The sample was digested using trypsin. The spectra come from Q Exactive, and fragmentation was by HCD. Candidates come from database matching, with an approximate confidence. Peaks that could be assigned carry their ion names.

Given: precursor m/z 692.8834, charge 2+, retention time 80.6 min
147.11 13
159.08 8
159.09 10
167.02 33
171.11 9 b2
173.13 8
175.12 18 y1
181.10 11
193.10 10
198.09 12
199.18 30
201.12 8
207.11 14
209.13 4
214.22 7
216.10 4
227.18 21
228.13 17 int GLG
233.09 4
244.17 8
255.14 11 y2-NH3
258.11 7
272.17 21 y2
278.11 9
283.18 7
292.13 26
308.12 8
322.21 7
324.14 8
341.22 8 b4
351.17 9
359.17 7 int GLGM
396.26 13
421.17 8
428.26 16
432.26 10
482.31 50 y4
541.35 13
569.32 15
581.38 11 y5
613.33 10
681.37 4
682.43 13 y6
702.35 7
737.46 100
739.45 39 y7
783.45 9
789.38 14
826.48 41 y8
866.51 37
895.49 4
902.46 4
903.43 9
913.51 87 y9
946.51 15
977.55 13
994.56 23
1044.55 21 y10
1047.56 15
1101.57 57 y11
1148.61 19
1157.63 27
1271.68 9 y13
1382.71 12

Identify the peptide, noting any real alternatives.
LGLGMSSGTVPIPR (prob. 99%)

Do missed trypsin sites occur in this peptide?
It has none.